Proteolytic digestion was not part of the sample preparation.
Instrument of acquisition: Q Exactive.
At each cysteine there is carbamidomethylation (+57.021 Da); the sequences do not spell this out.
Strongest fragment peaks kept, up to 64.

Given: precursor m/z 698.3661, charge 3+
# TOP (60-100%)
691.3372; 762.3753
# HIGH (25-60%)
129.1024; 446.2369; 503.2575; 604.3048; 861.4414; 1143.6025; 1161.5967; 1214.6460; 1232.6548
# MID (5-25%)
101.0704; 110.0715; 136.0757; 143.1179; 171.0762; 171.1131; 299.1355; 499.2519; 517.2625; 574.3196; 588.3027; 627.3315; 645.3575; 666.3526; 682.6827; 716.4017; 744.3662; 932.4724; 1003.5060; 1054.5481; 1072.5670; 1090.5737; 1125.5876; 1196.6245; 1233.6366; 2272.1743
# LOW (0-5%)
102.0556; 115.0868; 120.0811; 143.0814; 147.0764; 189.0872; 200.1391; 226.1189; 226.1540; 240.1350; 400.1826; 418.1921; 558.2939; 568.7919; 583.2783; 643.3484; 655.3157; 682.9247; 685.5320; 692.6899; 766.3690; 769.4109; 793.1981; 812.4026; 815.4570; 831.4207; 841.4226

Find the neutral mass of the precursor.
Evaluating 3 × (m/z − 1.00728) gives 2092.076 Da.

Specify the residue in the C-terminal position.
R (arginine).

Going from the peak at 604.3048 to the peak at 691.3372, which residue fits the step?
gap=87.0324; residue=serine (S); residue mass=87.0320

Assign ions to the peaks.
446.2369 = y4, 503.2575 = y5, 604.3048 = y6, 691.3372 = y7, 762.3753 = y8, 861.4414 = y9, 932.4724 = y10, 1003.5060 = y11, 189.0872 = b2, 418.1921 = b4, 517.2625 = b5, 588.3027 = b6, 716.4017 = b7, 1090.5737 = b11, 1161.5967 = b12, 1232.6548 = b13, 666.3526 = b14^2, 744.3662 = y8-H2O, 171.0762 = b2-H2O, 299.1355 = b3-H2O, 400.1826 = b4-H2O, 499.2519 = b5-H2O, 1072.5670 = b11-H2O, 1143.6025 = b12-H2O, 1214.6460 = b13-H2O, 692.6899 = prec-NH3^3, 115.0868 = int. AA-CO, 143.0814 = int. AA, 143.1179 = int. VA-CO, 171.1131 = int. VA, 200.1391 = int. AK, 101.0704 = Q immonium

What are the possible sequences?
STQTVAKTTTAAAVASTGPSSR
Assignment confidence: 99%

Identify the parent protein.
Microtubule-associated protein 4 (MAP4, P27816), residues 803 to 824.

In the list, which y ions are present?
y4, y5, y6, y7, y8, y9, y10 and y11.

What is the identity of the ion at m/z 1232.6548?
mz=1232.6548; ion=b13; description=the first 13 residues (STQTVAKTTTAAA), charge 1+

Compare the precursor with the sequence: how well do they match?
Theoretical m/z = 698.3660, thus error = +0.2 ppm.